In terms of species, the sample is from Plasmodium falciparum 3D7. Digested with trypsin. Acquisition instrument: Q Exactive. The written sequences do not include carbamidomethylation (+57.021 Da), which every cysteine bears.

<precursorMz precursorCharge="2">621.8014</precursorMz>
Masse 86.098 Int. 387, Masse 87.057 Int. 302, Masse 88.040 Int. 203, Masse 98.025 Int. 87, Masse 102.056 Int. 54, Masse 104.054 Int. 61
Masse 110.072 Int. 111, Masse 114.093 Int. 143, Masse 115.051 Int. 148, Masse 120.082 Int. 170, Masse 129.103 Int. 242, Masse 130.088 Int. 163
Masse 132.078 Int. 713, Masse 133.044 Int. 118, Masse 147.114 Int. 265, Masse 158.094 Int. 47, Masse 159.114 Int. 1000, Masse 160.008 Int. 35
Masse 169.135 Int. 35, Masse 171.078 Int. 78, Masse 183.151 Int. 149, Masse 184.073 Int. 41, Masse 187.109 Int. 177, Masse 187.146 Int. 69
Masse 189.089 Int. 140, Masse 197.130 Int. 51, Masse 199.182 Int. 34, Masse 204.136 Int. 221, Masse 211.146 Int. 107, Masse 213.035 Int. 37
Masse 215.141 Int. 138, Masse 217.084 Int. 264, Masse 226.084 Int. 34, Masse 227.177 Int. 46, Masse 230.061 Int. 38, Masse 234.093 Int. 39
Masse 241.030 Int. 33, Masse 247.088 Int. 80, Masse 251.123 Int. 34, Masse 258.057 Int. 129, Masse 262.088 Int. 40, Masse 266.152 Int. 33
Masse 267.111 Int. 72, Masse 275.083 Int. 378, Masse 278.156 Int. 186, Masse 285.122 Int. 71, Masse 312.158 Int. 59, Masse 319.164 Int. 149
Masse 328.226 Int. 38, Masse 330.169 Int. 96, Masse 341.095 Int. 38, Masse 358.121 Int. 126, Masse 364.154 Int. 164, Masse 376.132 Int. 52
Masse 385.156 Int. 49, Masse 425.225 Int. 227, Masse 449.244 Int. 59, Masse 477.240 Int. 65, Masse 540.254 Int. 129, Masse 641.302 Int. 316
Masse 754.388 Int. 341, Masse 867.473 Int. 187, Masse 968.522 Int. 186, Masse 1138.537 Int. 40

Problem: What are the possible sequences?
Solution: NCTLLTDFMK - probable

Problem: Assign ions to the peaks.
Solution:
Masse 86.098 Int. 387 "Imm-L/I", Masse 87.057 Int. 302 "a1", Masse 88.040 Int. 203 "Imm-D", Masse 98.025 Int. 87 "n/a", Masse 102.056 Int. 54 "n/a", Masse 104.054 Int. 61 "Imm-M"
Masse 110.072 Int. 111 "n/a", Masse 114.093 Int. 143 "n/a", Masse 115.051 Int. 148 "n/a", Masse 120.082 Int. 170 "Imm-F", Masse 129.103 Int. 242 "y1-H2O", Masse 130.088 Int. 163 "y1-NH3"
Masse 132.078 Int. 713 "n/a", Masse 133.044 Int. 118 "Imm-C(cam)", Masse 147.114 Int. 265 "y1", Masse 158.094 Int. 47 "n/a", Masse 159.114 Int. 1000 "n/a", Masse 160.008 Int. 35 "n/a"
Masse 169.135 Int. 35 "n/a", Masse 171.078 Int. 78 "n/a", Masse 183.151 Int. 149 "n/a", Masse 184.073 Int. 41 "n/a", Masse 187.109 Int. 177 "n/a", Masse 187.146 Int. 69 "n/a"
Masse 189.089 Int. 140 "n/a", Masse 197.130 Int. 51 "n/a", Masse 199.182 Int. 34 "n/a", Masse 204.136 Int. 221 "n/a", Masse 211.146 Int. 107 "n/a", Masse 213.035 Int. 37 "n/a"
Masse 215.141 Int. 138 "n/a", Masse 217.084 Int. 264 "n/a", Masse 226.084 Int. 34 "n/a", Masse 227.177 Int. 46 "n/a", Masse 230.061 Int. 38 "n/a", Masse 234.093 Int. 39 "n/a"
Masse 241.030 Int. 33 "n/a", Masse 247.088 Int. 80 "a2", Masse 251.123 Int. 34 "n/a", Masse 258.057 Int. 129 "b2-NH3", Masse 262.088 Int. 40 "n/a", Masse 266.152 Int. 33 "n/a"
Masse 267.111 Int. 72 "n/a", Masse 275.083 Int. 378 "b2", Masse 278.156 Int. 186 "y2", Masse 285.122 Int. 71 "n/a", Masse 312.158 Int. 59 "int LTD-H2O", Masse 319.164 Int. 149 "n/a"
Masse 328.226 Int. 38 "int TLL", Masse 330.169 Int. 96 "int LTD", Masse 341.095 Int. 38 "n/a", Masse 358.121 Int. 126 "b3-H2O", Masse 364.154 Int. 164 "int TDF", Masse 376.132 Int. 52 "b3"
Masse 385.156 Int. 49 "n/a", Masse 425.225 Int. 227 "y3", Masse 449.244 Int. 59 "n/a", Masse 477.240 Int. 65 "int LTDF", Masse 540.254 Int. 129 "y4", Masse 641.302 Int. 316 "y5"
Masse 754.388 Int. 341 "y6", Masse 867.473 Int. 187 "y7", Masse 968.522 Int. 186 "y8", Masse 1138.537 Int. 40 "n/a"